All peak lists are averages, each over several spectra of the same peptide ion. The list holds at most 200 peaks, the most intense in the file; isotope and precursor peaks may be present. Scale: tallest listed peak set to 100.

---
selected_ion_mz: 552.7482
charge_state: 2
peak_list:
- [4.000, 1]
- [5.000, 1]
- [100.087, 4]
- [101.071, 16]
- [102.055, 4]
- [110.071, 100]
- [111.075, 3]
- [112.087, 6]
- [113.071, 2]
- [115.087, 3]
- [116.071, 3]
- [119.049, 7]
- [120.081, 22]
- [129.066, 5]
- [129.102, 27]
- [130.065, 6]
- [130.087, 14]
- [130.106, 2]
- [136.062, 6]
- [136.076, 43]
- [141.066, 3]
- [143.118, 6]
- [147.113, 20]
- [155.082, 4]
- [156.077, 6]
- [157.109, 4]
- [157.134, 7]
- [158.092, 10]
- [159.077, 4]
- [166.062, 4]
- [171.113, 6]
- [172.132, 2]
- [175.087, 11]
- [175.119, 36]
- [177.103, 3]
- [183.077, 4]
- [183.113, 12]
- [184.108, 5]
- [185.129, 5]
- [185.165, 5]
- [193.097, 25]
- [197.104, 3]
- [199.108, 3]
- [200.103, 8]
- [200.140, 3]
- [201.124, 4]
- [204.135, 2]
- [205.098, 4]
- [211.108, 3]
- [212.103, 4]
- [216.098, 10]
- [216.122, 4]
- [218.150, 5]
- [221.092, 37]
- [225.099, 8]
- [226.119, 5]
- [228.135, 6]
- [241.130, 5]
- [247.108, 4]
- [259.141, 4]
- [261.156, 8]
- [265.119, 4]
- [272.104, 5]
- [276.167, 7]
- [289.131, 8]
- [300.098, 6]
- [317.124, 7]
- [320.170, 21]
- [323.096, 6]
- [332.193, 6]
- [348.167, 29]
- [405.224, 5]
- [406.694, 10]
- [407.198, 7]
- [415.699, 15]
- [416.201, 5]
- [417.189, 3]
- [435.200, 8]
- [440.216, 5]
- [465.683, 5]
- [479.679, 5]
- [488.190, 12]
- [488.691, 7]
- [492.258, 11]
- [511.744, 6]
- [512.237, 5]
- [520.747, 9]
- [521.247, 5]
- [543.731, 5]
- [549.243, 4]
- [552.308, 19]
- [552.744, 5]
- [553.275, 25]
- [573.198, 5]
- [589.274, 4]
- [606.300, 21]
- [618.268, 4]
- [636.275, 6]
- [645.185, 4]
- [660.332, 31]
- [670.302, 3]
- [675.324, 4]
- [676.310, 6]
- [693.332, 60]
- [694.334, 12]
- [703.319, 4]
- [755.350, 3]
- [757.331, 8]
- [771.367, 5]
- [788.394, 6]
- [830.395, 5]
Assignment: Q(-17.03)VHSNSFM(+15.99)R (prob. 0.99)
PTMs: cyclisation to pyroglutamate on Q1 and oxidation on M8 | Elemental formula: C46H69N15O15S | Theoretical neutral mass: 1103.4818 Da | Matched intensity: 42% | Backbone bonds with an ion: 6 of 8 | Protein match: Cell shape-determining protein MreB (mreB, P0A9X4) | Organism: Escherichia coli
Ions assigned: 175.12: y1, 670.30: y5, 757.33: y6, 211.11: b2, 348.17: b3, 435.20: b4, 549.24: b5, 636.28: b6, 157.11: y1-H2O, 158.09: y1-NH3, 405.22: y3-CH4SO, 492.26: y4-CH4SO, 606.30: y5-CH4SO, 693.33: y6-CH4SO, 830.40: y7-CH4SO, 193.10: b2-H2O, 417.19: b4-H2O, 618.27: b6-H2O, 183.11: a2, 320.17: a3, 407.20: a4, 521.25: a5, 520.75: prec-CH4SO^2, 552.74: prec^2, 110.07: imm H, 112.09: imm R-NH3, 120.08: imm F, 111.08: imm H 13C, 694.33: y6-CH4SO 13C

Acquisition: Species: Escherichia coli. For these spectra the fragmentation method was HCD.